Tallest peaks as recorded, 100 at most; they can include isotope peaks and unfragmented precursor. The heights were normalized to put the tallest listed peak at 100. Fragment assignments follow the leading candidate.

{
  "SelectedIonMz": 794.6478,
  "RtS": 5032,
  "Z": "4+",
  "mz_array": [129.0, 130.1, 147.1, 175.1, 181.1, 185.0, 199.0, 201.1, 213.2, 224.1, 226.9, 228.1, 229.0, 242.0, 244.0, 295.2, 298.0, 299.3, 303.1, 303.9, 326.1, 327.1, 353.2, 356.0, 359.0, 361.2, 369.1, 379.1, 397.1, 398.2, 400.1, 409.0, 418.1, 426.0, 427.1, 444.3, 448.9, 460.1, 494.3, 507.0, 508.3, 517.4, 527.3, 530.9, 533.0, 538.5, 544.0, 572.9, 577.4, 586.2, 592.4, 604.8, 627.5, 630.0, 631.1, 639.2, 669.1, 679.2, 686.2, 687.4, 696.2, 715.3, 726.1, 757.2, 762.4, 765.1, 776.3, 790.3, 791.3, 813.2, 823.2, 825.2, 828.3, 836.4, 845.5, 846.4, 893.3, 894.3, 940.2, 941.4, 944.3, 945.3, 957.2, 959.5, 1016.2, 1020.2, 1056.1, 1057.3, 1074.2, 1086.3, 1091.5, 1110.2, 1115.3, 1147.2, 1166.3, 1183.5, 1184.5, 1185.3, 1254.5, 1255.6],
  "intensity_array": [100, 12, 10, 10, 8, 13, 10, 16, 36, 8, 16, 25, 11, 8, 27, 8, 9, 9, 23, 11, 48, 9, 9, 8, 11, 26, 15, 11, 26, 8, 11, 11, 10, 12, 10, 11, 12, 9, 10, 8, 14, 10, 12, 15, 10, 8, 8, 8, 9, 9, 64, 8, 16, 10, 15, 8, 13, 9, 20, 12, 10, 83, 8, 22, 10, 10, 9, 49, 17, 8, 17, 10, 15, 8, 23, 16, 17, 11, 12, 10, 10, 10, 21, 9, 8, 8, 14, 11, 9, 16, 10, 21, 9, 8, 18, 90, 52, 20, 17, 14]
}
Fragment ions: 129.0: y1-H2O, 147.1: y1, 228.1: b2, 244.0: y2, 400.1: y3, 444.3: b9-H3PO4²⁺, 544.0: y10²⁺, 586.2: b11²⁺ or b12-H3PO4²⁺, 592.4: y11²⁺, 686.2: b6 or y6, 757.2: y7, 828.3: y8, 1086.3: y10 or a10, 1110.2: b21²⁺, 1183.5: y11, 1184.5: y11 M+1, 1254.5: y12, 1255.6: y12 M+1
Interpretation: VKPPPS[Phospho]PTTEGPSLQPDLAPEEAAGTQRPK
P(correct): 55%
Other contenders: VKPPPSPTTEGPS[Phospho]LQPDLAPEEAAGTQRPK - 15%; VKPPPSPT[Phospho]TEGPSLQPDLAPEEAAGTQRPK - 10%; VKPPPSPTT[Phospho]EGPSLQPDLAPEEAAGTQRPK - 10%
Localization is not certain.
From protein: PALM2-AKAP2 fusion protein (PALM2AKAP2, Q9Y2D5)

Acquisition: The sample analysed here came from Homo sapiens. Conditions of this sample: run type: fraction series; material: subcutaneous adipose tissue; fraction: gel slice 1. For digestion, trypsin was used. Instrument of acquisition: Orbitrap Fusion Lumos. Fragment tolerance: 0.5 m/z.